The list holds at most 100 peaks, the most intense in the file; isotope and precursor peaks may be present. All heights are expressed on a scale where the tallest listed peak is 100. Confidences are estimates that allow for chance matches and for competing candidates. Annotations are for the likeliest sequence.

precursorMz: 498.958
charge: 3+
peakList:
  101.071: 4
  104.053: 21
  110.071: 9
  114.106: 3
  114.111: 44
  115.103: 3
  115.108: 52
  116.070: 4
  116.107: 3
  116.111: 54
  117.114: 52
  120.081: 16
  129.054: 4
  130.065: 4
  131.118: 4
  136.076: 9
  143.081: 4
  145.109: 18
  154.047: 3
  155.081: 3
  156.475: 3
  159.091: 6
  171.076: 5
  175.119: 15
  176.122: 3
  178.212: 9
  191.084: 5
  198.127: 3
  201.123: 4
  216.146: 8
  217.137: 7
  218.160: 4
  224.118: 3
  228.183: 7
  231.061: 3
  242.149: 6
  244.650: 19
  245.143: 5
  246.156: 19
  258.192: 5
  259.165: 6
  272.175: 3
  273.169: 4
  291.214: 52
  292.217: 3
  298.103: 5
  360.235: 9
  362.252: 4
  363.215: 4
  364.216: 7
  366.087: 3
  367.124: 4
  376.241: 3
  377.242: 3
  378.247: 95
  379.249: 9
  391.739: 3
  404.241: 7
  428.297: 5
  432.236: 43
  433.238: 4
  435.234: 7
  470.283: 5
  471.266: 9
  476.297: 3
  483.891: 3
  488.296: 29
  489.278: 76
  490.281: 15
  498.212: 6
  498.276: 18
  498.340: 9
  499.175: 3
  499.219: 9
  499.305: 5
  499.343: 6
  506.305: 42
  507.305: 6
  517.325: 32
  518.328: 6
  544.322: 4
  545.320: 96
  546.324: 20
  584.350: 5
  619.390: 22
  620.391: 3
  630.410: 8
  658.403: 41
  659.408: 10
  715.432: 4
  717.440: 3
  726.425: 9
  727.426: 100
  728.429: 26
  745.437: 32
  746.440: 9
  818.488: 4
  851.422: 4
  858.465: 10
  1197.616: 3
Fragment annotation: [(291.214, "y1 +K[iTRAQ4plex]"), (378.247, "y2 +S"), (506.305, "y3 +Q"), (619.390, "y4 +I"), (246.156, "b1 +[iTRAQ4plex]-T"), (432.236, "b2 +W"), (545.320, "b3 +L"), (658.403, "b4 +L"), (745.437, "b5 +S"), (360.235, "y2-H2O"), (488.296, "y3-H2O"), (489.278, "y3-NH3"), (244.650, "y3-H2O²⁺"), (245.143, "y3-NH3²⁺"), (727.426, "b5-H2O"), (858.465, "b6-H2O"), (218.160, "a1"), (404.241, "a2"), (517.325, "a3"), (630.410, "a4"), (717.440, "a5"), (201.123, "internal LS"), (242.149, "internal IQ"), (101.071, "imm Q"), (104.053, "imm M"), (159.091, "imm W"), (145.109, "cleaved tag"), (114.106, "reporter"), (114.111, "reporter"), (115.103, "reporter"), (115.108, "reporter"), (116.107, "reporter"), (116.111, "reporter"), (117.114, "reporter"), (292.217, "y1 13C"), (379.249, "y2 13C"), (433.238, "b2 13C"), (490.281, "y3-NH3 13C"), (507.305, "y3 13C"), (518.328, "a3 13C"), (546.324, "b3 13C"), (620.391, "y4 13C"), (659.408, "b4 13C"), (728.429, "b5-H2O 13C"), (746.440, "b5 13C")]
Peptide candidates:
#1 [iTRAQ4plex]-TWLLSMIQSK[iTRAQ4plex], probability 99%
Modifications: an iTRAQ 4-plex tag on the N-terminus and an iTRAQ 4-plex tag on K10
Molecular formula: C63[13C]6H115N15[15N]2O17S
Bonds covered: 9 of 9
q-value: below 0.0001
Protein: Nuclear RNA export factor 1 (Nxf1, Q99JX7)
Protein's organism: Mus musculus
Observed mass: 1493.852 Da
Order not fixed by the main ion series: none

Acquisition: Sample species: Mus musculus. Experimental condition: material: sperm; itraq mix: Cmtm4 knockout and wild type. The digesting enzyme was trypsin. The data come from Q Exactive.